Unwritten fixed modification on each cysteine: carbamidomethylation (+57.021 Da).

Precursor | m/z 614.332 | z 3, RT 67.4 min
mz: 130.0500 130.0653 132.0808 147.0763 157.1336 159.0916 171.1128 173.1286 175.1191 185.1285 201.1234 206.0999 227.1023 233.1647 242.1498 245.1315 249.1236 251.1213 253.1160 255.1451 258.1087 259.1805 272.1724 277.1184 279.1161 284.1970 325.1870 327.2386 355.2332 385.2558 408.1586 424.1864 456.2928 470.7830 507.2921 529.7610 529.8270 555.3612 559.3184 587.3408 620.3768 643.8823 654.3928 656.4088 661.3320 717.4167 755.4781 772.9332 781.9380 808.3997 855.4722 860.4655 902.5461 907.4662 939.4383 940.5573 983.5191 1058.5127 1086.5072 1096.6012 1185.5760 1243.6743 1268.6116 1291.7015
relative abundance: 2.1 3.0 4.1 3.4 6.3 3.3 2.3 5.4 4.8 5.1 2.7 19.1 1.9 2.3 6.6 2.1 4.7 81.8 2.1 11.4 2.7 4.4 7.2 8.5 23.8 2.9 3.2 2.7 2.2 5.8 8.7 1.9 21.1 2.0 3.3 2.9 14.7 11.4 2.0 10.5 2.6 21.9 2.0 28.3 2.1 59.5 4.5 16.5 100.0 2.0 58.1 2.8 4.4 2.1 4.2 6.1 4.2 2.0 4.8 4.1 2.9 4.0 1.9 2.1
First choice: MFEFLDRFVTVALPR (prob. 99%)
PTMs: none
Elemental formula: C87H133N21O21S
Organism: Cupriavidus necator
Order not fixed by the main ion series: none
Peaks accounted for:
157.1336: int AL-CO
171.1128: int VA
173.1286: int VT-CO
175.1191: y1
185.1285: int AL
201.1234: int VT
249.1236: int FE-CO
251.1213: a2
255.1451: y2-NH3
272.1724: y2
277.1184: int FE
279.1161: b2
284.1970: int VAL
385.2558: y3
408.1586: b3
424.1864: int FEF
456.2928: y4
529.8270: y9^2
555.3612: y5
587.3408: y10^2
643.8823: y11^2
656.4088: y6
717.4167: y12^2
755.4781: y7
772.9332: y13-H2O^2
781.9380: y13^2
855.4722: y14^2
902.5461: y8
939.4383: b7
1058.5127: a8
1086.5072: b8
1185.5760: b9
1268.6116: b10-H2O

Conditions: Sampled organism(s): Cupriavidus necator H16. The sample: strain: H16 (DSM 428); genome: GCA_000009285.2; material: whole cells; setting: chemostat steady state; medium: minimal medium, ammonium limitation (fructose carbon source); dilution rate: 0.25 per hour. Enzyme: trypsin. Note that the data were acquired on Q Exactive HF with HCD fragmentation.